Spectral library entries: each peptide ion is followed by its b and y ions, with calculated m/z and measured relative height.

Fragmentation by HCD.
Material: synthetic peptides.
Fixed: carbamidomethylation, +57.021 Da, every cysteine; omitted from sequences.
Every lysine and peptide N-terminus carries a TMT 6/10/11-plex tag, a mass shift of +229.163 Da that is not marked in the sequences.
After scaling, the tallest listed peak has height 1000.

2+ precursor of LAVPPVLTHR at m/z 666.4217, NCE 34
175.119 (310) (y1),
312.178 (50) (y2),
343.254 (390) (b1),
361.719 (10) (y6^2),
410.245 (30) (y7^2),
413.226 (30) (y3),
414.291 (790) (b2),
513.360 (1000) (b3),
526.310 (20) (y4),
579.366 (20) (b9^2),
610.413 (20) (b4),
722.431 (60) (y6),
806.534 (50) (b6),
819.484 (930) (y7),
918.552 (140) (y8),
989.589 (260) (y9),
1020.665 (30) (b8),
1157.724 (40) (b9)

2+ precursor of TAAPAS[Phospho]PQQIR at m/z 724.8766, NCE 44
175.119 (590) (y1),
288.203 (110) (y2),
331.218 (480) (b1),
402.255 (830) (b2),
416.262 (70) (y3),
473.292 (1000) (b3),
544.320 (20) (y4),
570.345 (60) (b4),
641.373 (610) (y5)

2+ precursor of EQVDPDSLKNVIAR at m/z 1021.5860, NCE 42
175.119 (530) (y1),
246.156 (90) (y2),
359.213 (840) (b1),
458.309 (100) (y4),
487.271 (850) (b2),
565.366 (200) (y8^2),
572.352 (100) (y5),
586.340 (200) (b3),
671.406 (290) (y10^2),
701.367 (1000) (b4),
735.914 (40) (b9^2),
792.935 (100) (b10^2),
913.446 (120) (b6),
929.609 (60) (y6),
1042.693 (30) (y7),
1129.725 (460) (y8),
1244.752 (40) (y9),
1341.805 (530) (y10)

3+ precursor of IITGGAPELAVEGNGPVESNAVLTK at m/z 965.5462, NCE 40
343.254 (250) (b1),
376.276 (310) (y1),
456.338 (210) (b2),
477.323 (320) (y2),
557.386 (120) (b3),
590.407 (390) (y3),
614.407 (80) (b4),
671.429 (330) (b5),
689.476 (200) (y4),
742.466 (1000) (b6),
760.513 (130) (y5),
874.556 (80) (y6),
961.588 (130) (y7),
968.561 (580) (b8),
1081.646 (190) (b9),
1090.631 (110) (y8),
1152.683 (190) (b10),
1251.751 (70) (b11),
1286.752 (50) (y10),
1343.773 (40) (y11),
1437.815 (20) (b13)

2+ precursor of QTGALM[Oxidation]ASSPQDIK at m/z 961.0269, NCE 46
358.229 (980) (b1),
376.276 (860) (y1),
459.276 (350) (b2),
489.360 (900) (y2),
516.298 (730) (b3),
587.335 (1000) (b4),
604.387 (190) (y3),
700.419 (460) (b5),
732.445 (40) (y4),
829.498 (270) (y5),
847.455 (30) (b6),
916.530 (80) (y6),
1003.562 (30) (y7),
1074.599 (30) (y8)

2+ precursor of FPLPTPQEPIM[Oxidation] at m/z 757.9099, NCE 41
166.053 (700) (y1),
279.137 (380) (y2),
376.190 (510) (y3),
377.239 (880) (b1),
474.291 (350) (b2),
505.233 (20) (y4),
587.375 (1000) (b3),
684.428 (30) (b4),
785.476 (490) (b5),
1010.587 (90) (b7),
1139.630 (80) (b8)

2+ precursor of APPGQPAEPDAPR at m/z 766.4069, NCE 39
175.119 (150) (y1),
272.172 (120) (y2),
301.207 (820) (b1),
343.209 (1000) (y3),
398.260 (90) (b2),
426.714 (30) (y8^2),
552.334 (40) (b4),
555.289 (440) (y5),
567.781 (70) (y11^2),
616.307 (650) (y12^2),
680.393 (190) (b5),
684.331 (30) (y6),
755.368 (30) (y7),
848.483 (30) (b7),
852.421 (370) (y8),
977.525 (70) (b8),
980.480 (10) (y9),
1037.501 (100) (y10),
1134.554 (150) (y11),
1189.605 (60) (b10),
1231.607 (360) (y12)

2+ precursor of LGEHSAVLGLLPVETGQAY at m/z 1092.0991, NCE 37
182.081 (60) (y1),
253.118 (30) (y2),
343.254 (40) (b1),
381.177 (10) (y3),
400.276 (20) (b2),
529.318 (140) (b3),
539.246 (20) (y5),
547.314 (1000) (b9^2),
603.856 (200) (b10^2),
660.398 (60) (b11^2),
666.377 (160) (b4),
668.289 (10) (y6),
708.924 (10) (b12^2),
753.409 (180) (b5),
824.446 (340) (b6),
864.410 (50) (y8),
923.515 (330) (b7),
1036.599 (200) (b8),
1093.620 (320) (b9),
1206.704 (340) (b10),
1319.788 (180) (b11)